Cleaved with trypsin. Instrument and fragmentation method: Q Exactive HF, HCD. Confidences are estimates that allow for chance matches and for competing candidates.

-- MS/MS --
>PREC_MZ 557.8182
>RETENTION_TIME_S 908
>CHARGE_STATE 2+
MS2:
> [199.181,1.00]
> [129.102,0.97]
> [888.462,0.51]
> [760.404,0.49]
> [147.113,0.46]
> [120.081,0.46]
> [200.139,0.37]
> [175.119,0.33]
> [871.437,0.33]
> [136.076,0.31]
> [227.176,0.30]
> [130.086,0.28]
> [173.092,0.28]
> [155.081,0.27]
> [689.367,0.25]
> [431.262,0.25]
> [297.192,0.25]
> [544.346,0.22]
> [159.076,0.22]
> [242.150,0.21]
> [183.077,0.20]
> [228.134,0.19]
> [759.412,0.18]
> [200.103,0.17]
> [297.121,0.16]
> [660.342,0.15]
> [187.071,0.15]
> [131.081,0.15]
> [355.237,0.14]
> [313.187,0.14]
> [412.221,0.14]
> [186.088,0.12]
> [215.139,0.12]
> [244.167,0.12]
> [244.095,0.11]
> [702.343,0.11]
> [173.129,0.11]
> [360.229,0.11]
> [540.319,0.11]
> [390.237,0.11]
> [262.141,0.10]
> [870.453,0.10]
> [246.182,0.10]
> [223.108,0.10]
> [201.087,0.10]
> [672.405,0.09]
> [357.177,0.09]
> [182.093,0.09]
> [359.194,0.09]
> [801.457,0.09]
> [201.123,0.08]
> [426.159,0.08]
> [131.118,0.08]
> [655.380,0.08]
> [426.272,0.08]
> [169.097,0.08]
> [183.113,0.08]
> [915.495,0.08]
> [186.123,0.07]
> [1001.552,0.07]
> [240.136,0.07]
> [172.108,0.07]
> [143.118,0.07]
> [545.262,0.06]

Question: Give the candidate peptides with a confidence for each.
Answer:
1. ILQAMPAKDK (99%)

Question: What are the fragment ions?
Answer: 129.102 y1-H2O; 130.086 y1-NH3; 147.113 y1; 199.181 a2; 227.176 b2; 262.141 y2; 297.192 int(PAK); 313.187 int(LQA); 355.237 b3; 390.237 y3; 412.221 int(PAKD); 426.272 b4; 540.319 y5-H2O; 689.367 y6; 760.404 y7; 870.453 y8-H2O; 871.437 y8-NH3; 888.462 y8; 1001.552 y9

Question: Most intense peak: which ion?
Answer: m/z 199.181 = a2; the first 2 residues (IL), charge 1+, minus CO.

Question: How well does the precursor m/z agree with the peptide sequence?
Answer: Using the theoretical m/z of 557.8181, one obtains an error of +0.2 ppm.